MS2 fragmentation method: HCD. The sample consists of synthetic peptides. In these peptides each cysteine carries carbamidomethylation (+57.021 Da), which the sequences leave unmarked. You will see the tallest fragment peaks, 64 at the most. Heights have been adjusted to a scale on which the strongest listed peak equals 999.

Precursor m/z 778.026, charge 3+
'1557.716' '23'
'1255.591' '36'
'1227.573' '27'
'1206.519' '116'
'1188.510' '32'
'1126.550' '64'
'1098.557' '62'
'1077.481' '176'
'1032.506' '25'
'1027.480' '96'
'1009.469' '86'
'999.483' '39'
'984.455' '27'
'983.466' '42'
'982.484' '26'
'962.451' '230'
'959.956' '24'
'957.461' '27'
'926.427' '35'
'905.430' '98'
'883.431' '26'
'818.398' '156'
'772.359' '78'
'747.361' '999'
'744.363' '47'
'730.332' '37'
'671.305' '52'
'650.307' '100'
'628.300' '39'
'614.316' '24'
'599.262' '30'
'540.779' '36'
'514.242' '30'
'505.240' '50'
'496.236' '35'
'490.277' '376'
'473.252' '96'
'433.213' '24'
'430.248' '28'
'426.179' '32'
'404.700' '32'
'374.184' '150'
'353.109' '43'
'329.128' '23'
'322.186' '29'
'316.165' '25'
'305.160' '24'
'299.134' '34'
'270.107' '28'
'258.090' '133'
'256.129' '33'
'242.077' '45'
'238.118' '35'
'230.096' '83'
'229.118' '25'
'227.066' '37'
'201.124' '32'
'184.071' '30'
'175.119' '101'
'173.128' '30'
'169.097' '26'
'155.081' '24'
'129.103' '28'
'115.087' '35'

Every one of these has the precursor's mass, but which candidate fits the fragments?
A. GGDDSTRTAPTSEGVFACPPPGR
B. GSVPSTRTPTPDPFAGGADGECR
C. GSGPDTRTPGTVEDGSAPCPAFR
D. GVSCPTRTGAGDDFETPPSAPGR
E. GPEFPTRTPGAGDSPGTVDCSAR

C, which is GSGPDTRTPGTVEDGSAPCPAFR. Series b and y, matched ions: 1 for A, 2 for B, 21 for C, 1 for D and 3 for E.

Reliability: 99%
Peak labels:
155.081 → internal-GP
169.097 → internal-AP
173.128 → internal-TV-CO
175.119 → y1
184.071 → b3-H2O
201.124 → internal-TV
229.118 → internal-VE
230.096 → internal-PC-CO
238.118 → internal-TPG-H2O
256.129 → internal-TPG
258.090 → internal-PC
270.107 → internal-GPD
299.134 → b4
305.160 → y2-NH3
316.165 → internal-PAF
322.186 → y2
329.128 → internal-APC
374.184 → y6++
426.179 → internal-APCP
473.252 → y4-NH3
490.277 → y4
505.240 → b11-H2O++
514.242 → b11++
628.300 → b13++
650.307 → y5
671.305 → b7
730.332 → y6-NH3
744.363 → a8
747.361 → y6
772.359 → b8
818.398 → y7
905.430 → y8
926.427 → b10
959.956 → y18++
962.451 → y9
999.483 → a11
1009.469 → b11-H2O
1027.480 → b11
1077.481 → y10
1098.557 → a12
1126.550 → b12
1188.510 → y11-H2O
1206.519 → y11
1255.591 → b13